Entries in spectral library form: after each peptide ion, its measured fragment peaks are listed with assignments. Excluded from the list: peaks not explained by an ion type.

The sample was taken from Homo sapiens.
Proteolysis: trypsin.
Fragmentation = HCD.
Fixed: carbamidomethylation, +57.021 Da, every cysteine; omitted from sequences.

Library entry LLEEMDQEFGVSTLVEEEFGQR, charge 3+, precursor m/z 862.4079
Mz=993.463 | rel=100 | label=y_8
Mz=894.394 | rel=89 | label=y_7
Mz=765.351 | rel=44 | label=y_6
Mz=1192.517 | rel=38 | label=b_10
Mz=507.266 | rel=32 | label=y_4
Mz=360.198 | rel=31 | label=y_3
Mz=1106.546 | rel=28 | label=y_9
Mz=227.175 | rel=24 | label=b_2
Mz=636.309 | rel=24 | label=y_5
Mz=199.180 | rel=24 | label=a_2
Mz=1294.635 | rel=22 | label=y_11
Mz=988.419 | rel=20 | label=b_8
Mz=1207.603 | rel=16 | label=y_10
Mz=1135.501 | rel=15 | label=b_9
Mz=731.330 | rel=14 | label=b_6
Mz=876.381 | rel=13 | label=y_7-H2O
Mz=229.117 | rel=12 | label=VE internal
Mz=334.140 | rel=12 | label=EFG internal
Mz=201.123 | rel=10 | label=VE-CO internal
Mz=187.108 | rel=10 | label=VS internal
Mz=616.303 | rel=9 | label=b_5
Mz=215.139 | rel=9 | label=TL internal
Mz=303.178 | rel=9 | label=y_2
Mz=433.210 | rel=9 | label=EFGV internal
Mz=747.348 | rel=8 | label=y_6-H2O
Mz=485.263 | rel=8 | label=b_4
Mz=859.391 | rel=8 | label=b_7
ID confidence: confident

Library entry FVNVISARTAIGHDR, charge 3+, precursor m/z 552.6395
Mz=705.385 | rel=100 | label=y_13 2+
Mz=219.149 | rel=43 | label=a_2
Mz=120.083 | rel=39 | label=imm(F)
Mz=598.829 | rel=36 | label=y_11 2+
Mz=648.363 | rel=19 | label=y_12 2+
Mz=542.287 | rel=17 | label=y_10 2+
Mz=175.122 | rel=16 | label=y_1
Mz=754.919 | rel=12 | label=y_14 2+
Mz=361.188 | rel=12 | label=b_3
Mz=247.144 | rel=12 | label=b_2
Mz=696.874 | rel=10 | label=y_13-NH3 2+
Mz=186.124 | rel=7 | label=VN-CO internal
Mz=214.119 | rel=6 | label=VN internal
Mz=484.227 | rel=4 | label=y_4
Mz=590.318 | rel=4 | label=y_11-NH3 2+
Mz=696.381 | rel=3 | label=y_13-H2O 2+
Mz=746.403 | rel=3 | label=y_14-NH3 2+
Mz=460.256 | rel=3 | label=b_4
Mz=1066.535 | rel=3 | label=y_10-NH3
Mz=498.771 | rel=3 | label=y_9 2+
Mz=597.312 | rel=3 | label=y_5
Mz=769.393 | rel=3 | label=y_7
Mz=432.263 | rel=2 | label=a_4
Mz=110.073 | rel=2 | label=imm(H)
Mz=1179.615 | rel=2 | label=y_11-NH3
Mz=668.348 | rel=1 | label=y_6
Mz=589.823 | rel=1 | label=y_11-H2O 2+
Mz=533.779 | rel=1 | label=y_10-NH3 2+
ID confidence: confident

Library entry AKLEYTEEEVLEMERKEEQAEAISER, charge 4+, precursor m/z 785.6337
Mz=974.474 | rel=100 | label=y_16 2+
Mz=917.931 | rel=73 | label=y_15 2+
Mz=200.139 | rel=71 | label=b_2
Mz=136.075 | rel=68 | label=imm(Y)
Mz=1024.508 | rel=64 | label=y_17 2+ isotope
Mz=175.119 | rel=58 | label=y_1
Mz=243.133 | rel=57 | label=LE internal
Mz=575.314 | rel=54 | label=y_5
Mz=853.411 | rel=52 | label=y_14 2+
Mz=215.139 | rel=46 | label=LE-CO internal
Mz=1024.009 | rel=42 | label=y_17 2+
Mz=102.055 | rel=42 | label=imm(E)
Mz=704.355 | rel=41 | label=y_6
Mz=1088.529 | rel=40 | label=y_18 2+
Mz=775.393 | rel=37 | label=y_7
Mz=1093.505 | rel=32 | label=b_9
Mz=1153.053 | rel=32 | label=y_19 2+
Mz=265.118 | rel=31 | label=YT internal
Mz=1268.102 | rel=29 | label=y_21 2+
Mz=504.277 | rel=27 | label=y_4
Mz=295.212 | rel=26 | label=b_3-H2O
Mz=1217.577 | rel=26 | label=y_20 2+
Mz=391.193 | rel=25 | label=y_3
Mz=313.223 | rel=24 | label=b_3
Mz=909.423 | rel=23 | label=y_15-NH3 2+
Mz=231.097 | rel=23 | label=TE internal
Mz=259.092 | rel=22 | label=EE internal
Mz=723.365 | rel=22 | label=y_12 2+
Mz=183.112 | rel=17 | label=b_2-NH3
Mz=247.107 | rel=16 | label=YT-H2O internal
Mz=908.927 | rel=16 | label=y_15-H2O 2+
Mz=201.123 | rel=16 | label=IS internal
Mz=787.886 | rel=15 | label=y_13 2+
Mz=903.446 | rel=15 | label=y_8
Mz=1144.547 | rel=13 | label=y_19-NH3 2+
Mz=900.086 | rel=13 | label=y_22 3+
Mz=241.081 | rel=13 | label=EE-H2O internal
Mz=360.140 | rel=12 | label=TEE internal
Mz=965.457 | rel=12 | label=b_8 isotope
Mz=442.266 | rel=12 | label=b_4
Mz=374.165 | rel=11 | label=y_3-NH3
Mz=1032.491 | rel=11 | label=y_9
Mz=237.124 | rel=10 | label=YT-CO internal
Mz=964.452 | rel=10 | label=b_8
ID confidence: confident